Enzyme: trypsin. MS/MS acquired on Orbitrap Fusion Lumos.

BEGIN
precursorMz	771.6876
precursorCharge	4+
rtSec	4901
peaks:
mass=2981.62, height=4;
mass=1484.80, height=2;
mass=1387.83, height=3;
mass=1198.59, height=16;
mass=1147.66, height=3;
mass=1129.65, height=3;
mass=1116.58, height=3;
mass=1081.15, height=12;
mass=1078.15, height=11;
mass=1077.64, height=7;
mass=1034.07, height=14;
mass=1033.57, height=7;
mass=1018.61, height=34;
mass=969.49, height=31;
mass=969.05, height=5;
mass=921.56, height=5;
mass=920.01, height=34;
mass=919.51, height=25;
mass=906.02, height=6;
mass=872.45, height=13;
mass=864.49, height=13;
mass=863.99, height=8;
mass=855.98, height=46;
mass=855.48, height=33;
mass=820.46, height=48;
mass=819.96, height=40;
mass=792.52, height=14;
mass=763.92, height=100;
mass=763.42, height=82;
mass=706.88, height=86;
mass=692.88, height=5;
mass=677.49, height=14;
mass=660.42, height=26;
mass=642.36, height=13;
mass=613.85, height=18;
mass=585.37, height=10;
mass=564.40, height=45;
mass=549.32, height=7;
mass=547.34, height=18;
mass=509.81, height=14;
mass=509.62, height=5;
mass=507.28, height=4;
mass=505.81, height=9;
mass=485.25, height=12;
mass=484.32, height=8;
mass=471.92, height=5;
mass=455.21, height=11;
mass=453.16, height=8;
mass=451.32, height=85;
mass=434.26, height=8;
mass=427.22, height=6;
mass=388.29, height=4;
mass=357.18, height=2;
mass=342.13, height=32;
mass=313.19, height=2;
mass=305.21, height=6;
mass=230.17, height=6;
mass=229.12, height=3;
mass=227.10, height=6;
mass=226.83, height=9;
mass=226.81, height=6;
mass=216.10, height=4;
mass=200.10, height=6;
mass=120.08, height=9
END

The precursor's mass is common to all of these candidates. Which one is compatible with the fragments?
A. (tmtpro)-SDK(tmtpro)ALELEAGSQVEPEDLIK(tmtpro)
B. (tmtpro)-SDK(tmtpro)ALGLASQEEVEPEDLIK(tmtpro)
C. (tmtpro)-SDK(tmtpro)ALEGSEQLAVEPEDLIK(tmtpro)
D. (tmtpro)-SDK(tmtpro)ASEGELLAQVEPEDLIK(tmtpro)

Option D: (tmtpro)-SDK(tmtpro)ASEGELLAQVEPEDLIK(tmtpro).

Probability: 99%
Interpreted peaks: 763.92 b9(2+) isotope, 706.88 b8(2+), 451.32 y1, 763.42 b9(2+), 820.46 b10(2+) isotope, 855.98 b11(2+) isotope, 564.40 y2, 819.96 b10(2+), 920.01 b12(2+) isotope, 1018.61 y6, 855.48 b11(2+), 342.13 internal PED, 919.51 b12(2+), 613.85 b6(2+), 677.49 y3, 509.81 y6(2+), 792.52 y4, 1034.07 b14(2+) isotope, 642.36 b7(2+), 455.21 internal VEPE, 505.81 b4(2+), 1033.57 b14(2+), 549.32 b5(2+), 227.10 internal EP, 305.21 intact tag, 200.10 internal AQ, 921.56 y5, 969.05 b13(2+), 507.28 b2, 1147.66 y7, 229.12 internal VE, 1129.65 y7-H2O, 313.19 internal LAQ, 357.18 internal QVE